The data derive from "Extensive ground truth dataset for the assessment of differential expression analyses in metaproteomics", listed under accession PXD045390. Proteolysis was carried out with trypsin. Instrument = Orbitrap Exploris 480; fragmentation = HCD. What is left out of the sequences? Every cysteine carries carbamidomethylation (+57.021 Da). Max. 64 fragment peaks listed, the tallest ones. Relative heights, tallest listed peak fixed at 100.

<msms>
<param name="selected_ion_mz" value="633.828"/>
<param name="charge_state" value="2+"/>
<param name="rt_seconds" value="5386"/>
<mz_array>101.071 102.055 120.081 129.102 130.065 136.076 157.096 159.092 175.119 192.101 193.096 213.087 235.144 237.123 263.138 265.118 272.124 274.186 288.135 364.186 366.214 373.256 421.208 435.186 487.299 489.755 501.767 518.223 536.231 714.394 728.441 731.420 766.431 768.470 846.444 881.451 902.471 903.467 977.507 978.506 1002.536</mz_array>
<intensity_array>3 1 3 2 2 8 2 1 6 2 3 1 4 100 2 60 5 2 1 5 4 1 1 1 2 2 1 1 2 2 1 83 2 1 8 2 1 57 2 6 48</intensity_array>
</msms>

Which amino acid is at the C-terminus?
It is arginine (R).

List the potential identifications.
TYVGDPFNVVR (confidence 0.99)

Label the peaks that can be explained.
120.08 -> immonium F, 129.10 -> int(VG-CO), 136.08 -> immonium Y, 157.10 -> int(VG), 175.12 -> y1, 213.09 -> int(DP), 235.14 -> int(YV-CO), 237.12 -> a2, 263.14 -> int(YV), 265.12 -> b2, 272.12 -> int(VGD), 274.19 -> y2, 364.19 -> b3, 366.21 -> y6++, 373.26 -> y3, 421.21 -> b4, 435.19 -> int(YVGD), 487.30 -> y4, 501.77 -> y9++, 518.22 -> b5-H2O, 536.23 -> b5, 714.39 -> y6-NH3, 731.42 -> y6, 846.44 -> y7, 903.47 -> y8, 1002.54 -> y9

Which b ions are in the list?
b2, b3, b4 and b5.

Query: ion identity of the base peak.
The signal at m/z 237.123 corresponds to a2, namely the first 2 residues (TY), charge 1+, minus CO.

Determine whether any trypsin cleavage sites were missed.
No site was missed.